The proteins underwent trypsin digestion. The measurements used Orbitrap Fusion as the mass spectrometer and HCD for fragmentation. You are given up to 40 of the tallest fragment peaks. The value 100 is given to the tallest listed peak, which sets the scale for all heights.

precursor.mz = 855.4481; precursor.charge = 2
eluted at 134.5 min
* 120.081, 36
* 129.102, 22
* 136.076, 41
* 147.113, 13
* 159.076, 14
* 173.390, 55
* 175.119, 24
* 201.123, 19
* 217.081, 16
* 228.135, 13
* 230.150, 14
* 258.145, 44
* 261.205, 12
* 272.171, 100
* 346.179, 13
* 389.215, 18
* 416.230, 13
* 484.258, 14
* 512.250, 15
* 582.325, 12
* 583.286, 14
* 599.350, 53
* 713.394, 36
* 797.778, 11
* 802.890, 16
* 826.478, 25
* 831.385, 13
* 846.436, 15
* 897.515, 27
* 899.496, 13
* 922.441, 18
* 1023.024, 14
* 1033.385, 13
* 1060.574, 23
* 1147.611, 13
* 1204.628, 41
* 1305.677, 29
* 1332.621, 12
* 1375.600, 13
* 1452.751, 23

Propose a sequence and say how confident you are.
TGVFTGSYAINPINGAK
Estimated confidence: 0.99

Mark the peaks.
599.350 is y6 | 258.145 is b3 | 1204.628 is y12 | 136.076 is imm. Y | 713.394 is y7 | 120.081 is imm. F | 1305.677 is y13 | 897.515 is y9 | 826.478 is y8 | 1452.751 is y14 | 1060.574 is y10 | 129.102 is y1-18 | 201.123 is y2-17 | 389.215 is y4 | 846.436 is precursor-18(2+) | 159.076 is b2 | 230.150 is a3 | 147.113 is y1 | 228.135 is int IN | 1147.611 is y11 | 582.325 is y6-17